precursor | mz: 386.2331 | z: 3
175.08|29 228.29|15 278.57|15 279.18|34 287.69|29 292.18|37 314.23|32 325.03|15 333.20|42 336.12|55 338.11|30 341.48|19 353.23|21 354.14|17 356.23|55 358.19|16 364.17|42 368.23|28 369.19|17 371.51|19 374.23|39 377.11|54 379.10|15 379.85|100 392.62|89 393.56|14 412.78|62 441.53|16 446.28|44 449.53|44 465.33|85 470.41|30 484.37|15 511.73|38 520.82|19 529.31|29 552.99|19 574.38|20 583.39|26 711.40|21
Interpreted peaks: 175.08 [y(1)], 333.20 [y(3)], 446.28 [y(4)], 574.38 [y(5)], 287.69 [y(5)++], 470.41 [b(4)], 583.39 [b(5)], 292.18 [b(5)++], 711.40 [b(6)], 356.23 [b(6)++], 412.78 [b(7)++], 441.53 [b(8)++], 353.23 [b(3)-H2O], 228.29 [a(2)]
Top hit: RVDVIQIGTR
Certainty: confident
Mods: none
Elemental formula: C49H89N17O15
Precursor mass error: +4.4 ppm
Backbone bonds with an ion: 6 of 9
Taxon: Acidithiobacillus caldus

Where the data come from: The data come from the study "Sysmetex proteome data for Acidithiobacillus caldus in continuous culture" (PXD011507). The sample material stems from Acidithiobacillus caldus. Sample details: strain: DSM 8584; genome: GCF_000175575.2; setting: axenic continuous culture, 38 °C; medium: Mackintosh basal salt medium with 5 mM potassium tetrathionate, pH 2.0. Digestion enzyme: trypsin. Instrument: LTQ Orbitrap Elite; fragmentation: CID. Fragment m/z values are accurate only to about 0.5.